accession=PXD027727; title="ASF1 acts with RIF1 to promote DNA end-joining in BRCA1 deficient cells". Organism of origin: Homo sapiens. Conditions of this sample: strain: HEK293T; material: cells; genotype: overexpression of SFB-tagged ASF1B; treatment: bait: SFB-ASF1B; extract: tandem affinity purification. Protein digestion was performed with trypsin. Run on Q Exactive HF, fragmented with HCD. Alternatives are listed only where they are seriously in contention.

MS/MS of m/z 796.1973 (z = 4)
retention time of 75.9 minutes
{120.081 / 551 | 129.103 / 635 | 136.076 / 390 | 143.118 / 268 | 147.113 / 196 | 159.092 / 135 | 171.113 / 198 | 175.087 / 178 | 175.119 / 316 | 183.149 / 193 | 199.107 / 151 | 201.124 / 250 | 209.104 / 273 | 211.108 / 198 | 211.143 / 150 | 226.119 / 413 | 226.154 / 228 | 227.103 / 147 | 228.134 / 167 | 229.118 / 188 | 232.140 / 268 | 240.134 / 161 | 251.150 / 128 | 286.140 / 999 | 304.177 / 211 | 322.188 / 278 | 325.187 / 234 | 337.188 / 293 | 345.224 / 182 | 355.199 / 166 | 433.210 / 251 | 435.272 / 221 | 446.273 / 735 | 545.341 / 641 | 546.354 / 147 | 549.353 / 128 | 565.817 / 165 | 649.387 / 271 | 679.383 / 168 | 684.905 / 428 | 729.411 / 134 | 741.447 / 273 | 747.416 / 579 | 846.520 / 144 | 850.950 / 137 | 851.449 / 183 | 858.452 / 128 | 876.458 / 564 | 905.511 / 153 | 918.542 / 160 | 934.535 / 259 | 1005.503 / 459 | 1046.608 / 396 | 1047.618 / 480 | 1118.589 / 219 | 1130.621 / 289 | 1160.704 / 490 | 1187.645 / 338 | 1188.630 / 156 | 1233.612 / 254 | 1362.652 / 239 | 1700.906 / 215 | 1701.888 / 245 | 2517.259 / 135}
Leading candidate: KPEPQVLAALLHALPLKEDLEEW[Oxidation]VTIGR [90%]
Theoretical neutral mass: 3180.7547 Da | Bond coverage: 21 of 27 | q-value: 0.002 | From protein: Importin-4 (IPO4, Q8TEX9) | Location: 976-1003 | Species: Homo sapiens
Fragment assignments:
* 175.119 = y1
* 232.140 = y2
* 345.224 = y3
* 446.273 = y4
* 545.341 = y5
* 747.416 = y6
* 876.458 = y7
* 1005.503 = y8
* 1118.589 = y9
* 1233.612 = y10
* 1362.652 = y11
* 1700.906 = y14
* 850.950 = y14++
* 226.154 = b2
* 355.199 = b3
* 679.383 = b6
* 934.535 = b9
* 1047.618 = b10
* 1160.704 = b11
* 649.387 = b12++
* 684.905 = b13++
* 741.447 = b14++
* 846.520 = b16++
* 729.411 = y6-H2O
* 858.452 = y7-H2O
* 337.188 = b3-H2O
* 143.118 = internal-IG-CO
* 171.113 = internal-IG
* 183.149 = internal-LP-CO
* 199.107 = internal-PE-CO
* 201.124 = internal-VT
* 209.104 = internal-HA
* 211.143 = internal-LP
* 226.119 = internal-PQ
* 227.103 = internal-PE
* 228.134 = internal-QV
* 229.118 = internal-DL
* 251.150 = internal-LH
* 322.188 = internal-LHA
* 325.187 = internal-PQV
* 435.272 = internal-ALLH
* 159.092 = imm W
* 851.449 = y14++ iso1